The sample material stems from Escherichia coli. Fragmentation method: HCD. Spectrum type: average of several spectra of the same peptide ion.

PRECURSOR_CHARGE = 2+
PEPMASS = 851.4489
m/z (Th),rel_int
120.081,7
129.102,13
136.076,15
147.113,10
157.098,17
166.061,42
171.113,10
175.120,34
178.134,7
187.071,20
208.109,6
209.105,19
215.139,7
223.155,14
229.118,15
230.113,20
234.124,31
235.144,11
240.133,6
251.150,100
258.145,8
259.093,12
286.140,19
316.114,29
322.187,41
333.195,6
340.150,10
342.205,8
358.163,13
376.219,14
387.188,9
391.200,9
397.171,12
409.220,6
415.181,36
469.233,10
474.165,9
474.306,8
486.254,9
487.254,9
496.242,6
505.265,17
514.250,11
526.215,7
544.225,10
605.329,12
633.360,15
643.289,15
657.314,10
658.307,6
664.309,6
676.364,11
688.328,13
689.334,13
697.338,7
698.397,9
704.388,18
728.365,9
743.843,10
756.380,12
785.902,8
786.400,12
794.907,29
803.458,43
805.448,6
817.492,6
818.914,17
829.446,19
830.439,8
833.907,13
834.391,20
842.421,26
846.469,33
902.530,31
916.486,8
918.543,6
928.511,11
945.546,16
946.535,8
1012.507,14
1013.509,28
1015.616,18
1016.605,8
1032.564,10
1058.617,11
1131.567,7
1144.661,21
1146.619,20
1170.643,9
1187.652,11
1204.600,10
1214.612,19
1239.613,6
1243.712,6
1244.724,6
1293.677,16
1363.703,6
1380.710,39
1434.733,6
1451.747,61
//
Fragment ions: 147.113 (y(1) +K); 376.219 (y(3) +TQ); 505.265 (y(4) +E); 633.360 (y(5) +K); 803.458 (y(7) +GI); 902.530 (y(8) +V); 1015.616 (y(9) +I); 157.098 (b(2) +VG); 286.140 (b(3) +E); 415.181 (b(4) +E); 514.250 (b(5) +V); 487.254 (y(4)-18); 1170.643 (y(10)-18); 397.171 (b(4)-18); 496.242 (b(5)-18); 129.102 (a(2)); 258.145 (a(3)); 387.188 (a(4)); 486.254 (a(5)); 316.114 (int(GEE)); 340.150 (int(EEV-18)); 358.163 (int(EEV)); 1016.605 (y(9) 13C)
Ranked matches:
1) VGEEVE(co2)IVGIKETQK (confidence 99%)
PTMs: carboxylation on E6
Calculated mass: 1700.8832 Da
Explained intensity: 24%
Residues the ladder does not order: V1-G2, G9-I10, T13-Q14